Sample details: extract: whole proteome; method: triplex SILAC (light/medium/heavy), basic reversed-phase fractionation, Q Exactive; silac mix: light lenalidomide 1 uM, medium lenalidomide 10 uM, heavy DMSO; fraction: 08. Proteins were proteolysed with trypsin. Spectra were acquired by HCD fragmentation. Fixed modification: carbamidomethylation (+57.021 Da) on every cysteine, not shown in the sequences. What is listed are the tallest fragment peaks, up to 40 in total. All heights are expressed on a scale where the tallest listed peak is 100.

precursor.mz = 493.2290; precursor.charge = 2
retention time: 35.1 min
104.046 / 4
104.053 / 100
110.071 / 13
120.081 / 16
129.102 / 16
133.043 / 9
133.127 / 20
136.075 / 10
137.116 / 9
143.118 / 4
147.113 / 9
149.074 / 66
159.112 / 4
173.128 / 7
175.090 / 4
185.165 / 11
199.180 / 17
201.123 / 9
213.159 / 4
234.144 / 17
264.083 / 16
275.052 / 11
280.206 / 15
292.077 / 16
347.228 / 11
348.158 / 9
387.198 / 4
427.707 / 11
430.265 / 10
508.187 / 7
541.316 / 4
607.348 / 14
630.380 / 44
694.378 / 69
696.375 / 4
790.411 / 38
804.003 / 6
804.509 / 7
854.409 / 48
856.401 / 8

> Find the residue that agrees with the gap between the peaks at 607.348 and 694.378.
A difference of 87.030 is observed; it matches serine (S), residue mass 87.032.

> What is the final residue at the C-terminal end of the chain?
Residue: lysine (K).

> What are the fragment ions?
immonium M (104.053), y6 (694.378), y7 (854.409), y6-CH4SO (630.380), y7-CH4SO (790.411), y2 (234.144), a2 (264.083), b2 (292.077), y1-H2O (129.102), y5 (607.348), y7++ (427.707), y3 (347.228), y4-CH4SO (430.265), int. SLM[Oxidation] (348.158), y1 (147.113), int. SL (201.123), immonium C(cam) (133.043), int. CSLM[Oxidation] (508.187), int. SL-CO (173.128)

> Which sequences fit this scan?
MCSLM[Oxidation]LSK
Confidence in the match: 99%

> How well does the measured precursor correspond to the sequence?
Computed m/z 493.2294, giving -0.8 ppm error.

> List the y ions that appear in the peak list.
y1, y2, y3, y5, y6 and y7.

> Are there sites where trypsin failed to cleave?
No site was missed.